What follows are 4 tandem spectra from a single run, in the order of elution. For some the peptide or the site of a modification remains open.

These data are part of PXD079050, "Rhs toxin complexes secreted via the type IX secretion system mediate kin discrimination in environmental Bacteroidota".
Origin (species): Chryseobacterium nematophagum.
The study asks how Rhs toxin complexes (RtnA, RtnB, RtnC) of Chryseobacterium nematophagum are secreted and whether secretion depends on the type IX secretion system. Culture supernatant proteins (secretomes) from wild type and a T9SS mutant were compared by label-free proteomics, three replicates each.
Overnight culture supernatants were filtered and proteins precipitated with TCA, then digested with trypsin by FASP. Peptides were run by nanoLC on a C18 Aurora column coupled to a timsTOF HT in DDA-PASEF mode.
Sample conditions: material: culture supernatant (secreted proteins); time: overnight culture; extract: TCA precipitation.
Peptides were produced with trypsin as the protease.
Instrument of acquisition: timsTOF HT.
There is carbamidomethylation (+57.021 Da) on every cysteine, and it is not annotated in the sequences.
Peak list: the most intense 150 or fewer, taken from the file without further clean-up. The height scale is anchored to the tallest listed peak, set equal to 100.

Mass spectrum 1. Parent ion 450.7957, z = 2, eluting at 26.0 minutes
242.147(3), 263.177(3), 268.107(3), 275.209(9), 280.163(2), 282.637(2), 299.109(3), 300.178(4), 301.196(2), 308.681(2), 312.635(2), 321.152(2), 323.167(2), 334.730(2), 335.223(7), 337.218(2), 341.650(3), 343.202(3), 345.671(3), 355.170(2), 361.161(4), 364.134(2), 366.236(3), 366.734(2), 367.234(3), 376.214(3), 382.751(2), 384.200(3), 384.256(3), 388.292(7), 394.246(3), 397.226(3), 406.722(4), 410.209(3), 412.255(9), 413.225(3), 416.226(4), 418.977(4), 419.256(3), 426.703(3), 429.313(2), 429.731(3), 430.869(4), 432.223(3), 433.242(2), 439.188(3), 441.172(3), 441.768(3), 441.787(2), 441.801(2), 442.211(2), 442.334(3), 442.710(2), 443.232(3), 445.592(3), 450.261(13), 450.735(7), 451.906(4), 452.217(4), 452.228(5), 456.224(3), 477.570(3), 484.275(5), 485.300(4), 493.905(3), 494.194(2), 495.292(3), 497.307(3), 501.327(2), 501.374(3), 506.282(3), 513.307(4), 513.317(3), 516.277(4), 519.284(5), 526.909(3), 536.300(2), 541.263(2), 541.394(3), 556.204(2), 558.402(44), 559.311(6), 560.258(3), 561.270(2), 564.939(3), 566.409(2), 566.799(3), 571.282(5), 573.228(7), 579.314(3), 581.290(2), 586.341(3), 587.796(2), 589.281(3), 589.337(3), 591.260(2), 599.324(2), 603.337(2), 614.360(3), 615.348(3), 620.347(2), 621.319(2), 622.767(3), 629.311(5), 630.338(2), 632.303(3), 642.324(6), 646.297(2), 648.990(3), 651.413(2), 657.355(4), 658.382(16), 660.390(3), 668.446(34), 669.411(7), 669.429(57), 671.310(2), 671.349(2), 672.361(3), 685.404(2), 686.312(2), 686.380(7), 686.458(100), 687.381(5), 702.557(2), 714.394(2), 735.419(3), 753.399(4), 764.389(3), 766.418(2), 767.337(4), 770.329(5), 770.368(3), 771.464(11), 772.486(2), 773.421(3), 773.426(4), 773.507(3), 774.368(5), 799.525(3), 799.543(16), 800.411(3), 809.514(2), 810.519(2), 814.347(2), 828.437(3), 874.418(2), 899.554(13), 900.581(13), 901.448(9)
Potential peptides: {"TLQGLIKK": "very strong, 99%"}
Elemental formula: C41H77N11O11
Theoretical neutral mass: 899.5804 Da
Protein: Malonyl CoA-acyl carrier protein transacylase (fabD, A0A3M7TD08)
Precursor neutral mass: 899.577 Da
Peak assignments: 686.458 -> y6, 669.429 -> y6-17, 558.402 -> y5, 799.543 -> y7, 275.209 -> y2, 412.255 -> int(LQGL), 388.292 -> y3, 335.223 -> y6-17^2, 513.307 -> b5, 501.374 -> y4, 343.202 -> b3, 495.292 -> b5-18, 441.801 -> precursor-18^2

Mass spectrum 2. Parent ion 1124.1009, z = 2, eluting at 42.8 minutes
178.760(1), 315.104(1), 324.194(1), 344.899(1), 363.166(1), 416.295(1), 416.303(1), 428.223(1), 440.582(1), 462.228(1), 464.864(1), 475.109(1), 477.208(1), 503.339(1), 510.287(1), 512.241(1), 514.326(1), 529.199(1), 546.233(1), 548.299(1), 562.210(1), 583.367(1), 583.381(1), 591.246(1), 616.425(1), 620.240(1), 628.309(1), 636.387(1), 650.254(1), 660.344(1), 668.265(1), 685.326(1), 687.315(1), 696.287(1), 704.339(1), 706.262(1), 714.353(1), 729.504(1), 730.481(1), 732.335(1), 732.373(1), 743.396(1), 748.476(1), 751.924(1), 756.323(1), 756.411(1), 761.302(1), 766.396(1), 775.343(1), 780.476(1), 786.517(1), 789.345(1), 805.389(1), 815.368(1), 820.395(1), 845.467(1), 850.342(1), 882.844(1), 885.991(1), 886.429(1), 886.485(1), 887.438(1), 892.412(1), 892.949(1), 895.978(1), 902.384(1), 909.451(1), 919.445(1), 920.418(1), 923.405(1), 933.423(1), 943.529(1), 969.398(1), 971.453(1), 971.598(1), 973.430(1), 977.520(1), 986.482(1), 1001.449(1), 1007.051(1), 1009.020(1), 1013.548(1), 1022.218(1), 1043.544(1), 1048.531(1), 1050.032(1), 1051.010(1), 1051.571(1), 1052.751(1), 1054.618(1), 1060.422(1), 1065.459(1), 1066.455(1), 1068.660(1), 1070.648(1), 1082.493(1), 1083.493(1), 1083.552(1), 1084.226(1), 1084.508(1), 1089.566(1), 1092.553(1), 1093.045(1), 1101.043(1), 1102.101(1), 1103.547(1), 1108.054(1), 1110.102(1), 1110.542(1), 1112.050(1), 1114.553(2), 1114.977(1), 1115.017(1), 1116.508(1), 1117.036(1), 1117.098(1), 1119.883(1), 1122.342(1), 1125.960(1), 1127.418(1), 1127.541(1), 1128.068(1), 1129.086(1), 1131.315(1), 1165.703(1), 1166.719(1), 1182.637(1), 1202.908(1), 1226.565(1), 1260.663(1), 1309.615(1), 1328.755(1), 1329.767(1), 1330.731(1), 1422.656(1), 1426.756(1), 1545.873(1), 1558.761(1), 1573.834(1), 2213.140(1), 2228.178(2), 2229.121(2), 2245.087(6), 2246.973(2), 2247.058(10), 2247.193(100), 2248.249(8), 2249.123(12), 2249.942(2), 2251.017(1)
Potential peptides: {"AYQNNLTNYPPANGLLSLRK": "weak, 60%", "something else": "weak, 40%"}
Precursor neutral mass: 2246.187 Da
Peak assignments: 2247.193 -> precursor, 1165.703 -> y11, 704.339 -> b6, 1082.493 -> b9, 1083.493 -> b9 isotope, 885.991 -> y16^2, 616.425 -> y5, 805.389 -> b7, 416.295 -> y3, 583.367 -> y11^2, 1329.767 -> y12 isotope, 1328.755 -> y12, 503.339 -> y4, 363.166 -> b3, 786.517 -> y7, 591.246 -> b5, 971.598 -> y9, 729.504 -> y6, 886.485 -> y16^2 isotope, 902.384 -> b8-17, 477.208 -> b4, 1066.455 -> b9-17 isotope, 919.445 -> b8, 1065.459 -> b9-17, 1068.660 -> y10, 687.315 -> b6-17, 1007.051 -> y18^2

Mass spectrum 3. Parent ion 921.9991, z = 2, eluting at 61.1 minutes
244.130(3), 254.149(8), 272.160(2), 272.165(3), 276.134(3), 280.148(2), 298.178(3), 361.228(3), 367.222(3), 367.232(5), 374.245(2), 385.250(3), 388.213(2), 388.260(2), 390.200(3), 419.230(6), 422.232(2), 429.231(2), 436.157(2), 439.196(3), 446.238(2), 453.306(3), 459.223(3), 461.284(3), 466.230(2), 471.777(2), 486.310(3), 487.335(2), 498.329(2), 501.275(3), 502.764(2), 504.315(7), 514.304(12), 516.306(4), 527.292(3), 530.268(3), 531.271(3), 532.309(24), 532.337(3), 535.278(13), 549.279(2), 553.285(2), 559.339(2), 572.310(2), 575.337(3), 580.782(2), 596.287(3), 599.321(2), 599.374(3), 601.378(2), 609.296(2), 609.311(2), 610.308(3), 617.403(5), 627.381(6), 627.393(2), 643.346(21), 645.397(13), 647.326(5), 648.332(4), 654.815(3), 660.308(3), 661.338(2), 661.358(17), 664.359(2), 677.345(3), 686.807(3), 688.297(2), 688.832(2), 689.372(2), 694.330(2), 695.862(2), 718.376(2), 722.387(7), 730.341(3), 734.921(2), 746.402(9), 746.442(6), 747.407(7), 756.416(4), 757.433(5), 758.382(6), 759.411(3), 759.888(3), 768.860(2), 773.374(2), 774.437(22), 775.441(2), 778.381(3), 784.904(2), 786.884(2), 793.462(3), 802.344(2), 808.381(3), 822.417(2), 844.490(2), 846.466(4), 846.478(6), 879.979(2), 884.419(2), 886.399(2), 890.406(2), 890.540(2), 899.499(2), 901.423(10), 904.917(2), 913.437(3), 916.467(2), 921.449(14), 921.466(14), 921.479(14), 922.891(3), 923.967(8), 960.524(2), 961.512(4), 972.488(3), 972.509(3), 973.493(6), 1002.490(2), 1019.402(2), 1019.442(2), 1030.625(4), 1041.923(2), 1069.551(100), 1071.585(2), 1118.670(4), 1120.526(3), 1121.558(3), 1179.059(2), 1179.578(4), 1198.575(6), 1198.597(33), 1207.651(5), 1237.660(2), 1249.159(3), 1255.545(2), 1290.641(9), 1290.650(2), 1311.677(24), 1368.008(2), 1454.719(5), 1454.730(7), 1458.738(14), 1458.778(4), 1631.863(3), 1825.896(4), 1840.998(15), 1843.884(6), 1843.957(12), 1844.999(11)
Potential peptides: {"ALSIFIEPPSIEELER": "strong, 90%"}
Elemental formula: C84H135N19O27
Theoretical neutral mass: 1841.9775 Da
Protein: Guanylate kinase (gmk, A0A3M7TIH7)
Precursor neutral mass: 1841.984 Da
Peak assignments: 1069.551 -> y9, 1198.597 -> y10, 1311.677 -> y11, 532.309 -> b5, 774.437 -> b7, 1458.738 -> y12, 535.278 -> y9^2, 645.397 -> b6, 514.304 -> b5-18, 254.149 -> b3-18, 504.315 -> a5, 746.442 -> a7, 627.381 -> b6-18, 367.232 -> b4-18, 617.403 -> a6, 298.178 -> int(PSI), 390.200 -> int(FIE), 385.250 -> b4, 972.509 -> y8, 272.160 -> b3, 374.245 -> int(IFI), 775.441 -> b7 isotope

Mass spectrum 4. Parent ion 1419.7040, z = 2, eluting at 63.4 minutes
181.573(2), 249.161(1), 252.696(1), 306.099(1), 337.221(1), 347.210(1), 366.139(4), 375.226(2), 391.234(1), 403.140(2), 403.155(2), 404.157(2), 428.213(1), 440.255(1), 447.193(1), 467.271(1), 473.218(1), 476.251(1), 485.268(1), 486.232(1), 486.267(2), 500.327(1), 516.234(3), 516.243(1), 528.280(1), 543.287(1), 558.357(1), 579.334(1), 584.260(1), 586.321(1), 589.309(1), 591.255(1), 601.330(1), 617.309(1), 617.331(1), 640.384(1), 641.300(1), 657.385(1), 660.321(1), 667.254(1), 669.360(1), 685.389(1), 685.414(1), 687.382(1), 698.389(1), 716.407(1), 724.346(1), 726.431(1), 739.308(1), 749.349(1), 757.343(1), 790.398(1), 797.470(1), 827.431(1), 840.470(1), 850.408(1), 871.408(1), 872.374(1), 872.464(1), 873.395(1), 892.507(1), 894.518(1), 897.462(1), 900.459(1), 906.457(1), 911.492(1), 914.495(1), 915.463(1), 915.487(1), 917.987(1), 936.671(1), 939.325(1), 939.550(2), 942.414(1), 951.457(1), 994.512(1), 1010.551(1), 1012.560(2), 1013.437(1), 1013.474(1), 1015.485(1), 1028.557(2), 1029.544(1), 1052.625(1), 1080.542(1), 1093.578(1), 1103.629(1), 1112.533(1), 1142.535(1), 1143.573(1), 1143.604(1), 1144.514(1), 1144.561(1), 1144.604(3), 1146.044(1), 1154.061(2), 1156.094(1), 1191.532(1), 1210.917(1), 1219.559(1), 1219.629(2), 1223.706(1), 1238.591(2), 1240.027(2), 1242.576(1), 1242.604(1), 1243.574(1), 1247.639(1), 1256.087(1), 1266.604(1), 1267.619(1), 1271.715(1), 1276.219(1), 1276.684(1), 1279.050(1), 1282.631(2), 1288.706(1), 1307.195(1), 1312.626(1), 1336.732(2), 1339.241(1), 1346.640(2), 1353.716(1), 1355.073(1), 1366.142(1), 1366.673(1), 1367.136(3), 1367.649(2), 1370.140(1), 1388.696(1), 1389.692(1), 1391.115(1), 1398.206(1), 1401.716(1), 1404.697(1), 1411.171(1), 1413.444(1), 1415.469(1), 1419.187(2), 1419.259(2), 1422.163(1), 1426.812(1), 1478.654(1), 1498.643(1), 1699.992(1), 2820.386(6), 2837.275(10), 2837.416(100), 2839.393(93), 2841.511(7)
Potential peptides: {"GAGSIVTVTEIDPICALQAAM[Oxidation]EGYEVK": "weak, 60%", "something else": "weak, 40%"}
Precursor neutral mass: 2837.393 Da
Peak assignments: 1346.640 -> y25-18^2, 1028.557 -> b11, 375.226 -> y3, 942.414 -> y8, 586.321 -> b7, 1143.604 -> b12, 685.389 -> b8, 1411.171 -> precursor-17^2, 1353.716 -> b14, 724.346 -> y6, 485.268 -> b6, 1013.474 -> y9, 467.271 -> b6-18, 915.487 -> b10, 897.462 -> b10-18, 1010.551 -> b11-18